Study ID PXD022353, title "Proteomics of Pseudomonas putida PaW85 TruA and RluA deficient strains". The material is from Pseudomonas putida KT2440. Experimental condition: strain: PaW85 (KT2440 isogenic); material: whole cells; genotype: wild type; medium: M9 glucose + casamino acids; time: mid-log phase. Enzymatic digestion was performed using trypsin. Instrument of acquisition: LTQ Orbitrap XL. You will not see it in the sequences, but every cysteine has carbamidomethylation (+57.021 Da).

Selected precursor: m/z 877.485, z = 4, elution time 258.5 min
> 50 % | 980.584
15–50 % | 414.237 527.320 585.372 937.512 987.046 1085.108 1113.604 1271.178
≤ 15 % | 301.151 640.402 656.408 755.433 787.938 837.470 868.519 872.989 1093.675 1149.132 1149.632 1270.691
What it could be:
1. ATQLLLDIVGGEAGPVVEAVSEQHLPQVAPVTLR: confident, 99%
Modifications: none
Calculated mass: 3505.9144 Da
From protein: Phenylalanine--tRNA ligase beta subunit (pheT, Q88K22)
Protein positions: 376-409
Organism: Pseudomonas putida
Neutral mass: 3505.911 Da
Fragment assignments: b3 301.151, b4 414.237, b5 527.320, y5 585.372, b6 640.402, y6 656.408, b7 755.433, y14(2+) 787.938, y15(2+) 837.470, b8 868.519, y16(2+) 872.989, y17(2+) 937.512, y9 980.584, y18(2+) 987.046, y20(2+) 1085.108, y10 1093.675, y21(2+) 1113.604, y22(2+) 1149.132, y22(2+) 13C 1149.632, y25(2+) 1270.691